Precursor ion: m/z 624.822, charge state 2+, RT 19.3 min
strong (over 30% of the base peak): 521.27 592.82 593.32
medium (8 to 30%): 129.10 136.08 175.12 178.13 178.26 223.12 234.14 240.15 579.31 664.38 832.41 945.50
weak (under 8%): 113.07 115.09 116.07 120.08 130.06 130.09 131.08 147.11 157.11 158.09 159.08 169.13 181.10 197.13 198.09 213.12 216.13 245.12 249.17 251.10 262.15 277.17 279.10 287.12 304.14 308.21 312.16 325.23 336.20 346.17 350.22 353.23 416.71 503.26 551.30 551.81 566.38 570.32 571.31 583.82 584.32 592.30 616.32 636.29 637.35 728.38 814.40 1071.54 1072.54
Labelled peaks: y1-H2O (157.11), y1-NH3 (158.09), y1 (175.12), b2-CH4SO (240.15), y2-NH3 (245.12), y2 (262.15), b2-NH3 (287.12), b2 (304.14), int PVD (312.16), y3-NH3 (346.17), b3-CH4SO (353.23), y8++ (416.71), y5-H2O (503.26), y5 (521.27), y10++ (551.30), y10++ M+1 (551.81), parent-CH4SO++ (592.82), y6 (636.29), b6-CH4SO (664.38), b6 (728.38), y8-H2O (814.40), y8 (832.41), y9 (945.50)
Sequences that fit:
- M[Oxidation]RIPVDASTSR | confident, 99%
Modified residues: oxidation on M1
Elemental formula: C50H89N17O18S
Matched intensity: 46%
Protein match: Runt-related transcription factor 1 (RUNX1, Q01196)
Position in protein: 1-11
Order not fixed by the main ion series: P4-V5, A7-T9

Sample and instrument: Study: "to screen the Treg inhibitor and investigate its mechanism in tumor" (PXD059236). In terms of species, the sample is from Homo sapiens. Sample conditions: strain: HEK293T expressing RUNX1-Clu-Myc; genotype: overexpression of RUNX1-Clu-Myc; treatment: MG132 then Lanatoside C; dose: MG132 5 µM; time: MG132 1 h, then Lanatoside C 6 h. The digestion used trypsin. The instrument in this experiment was Orbitrap Fusion Lumos; ions were fragmented by HCD.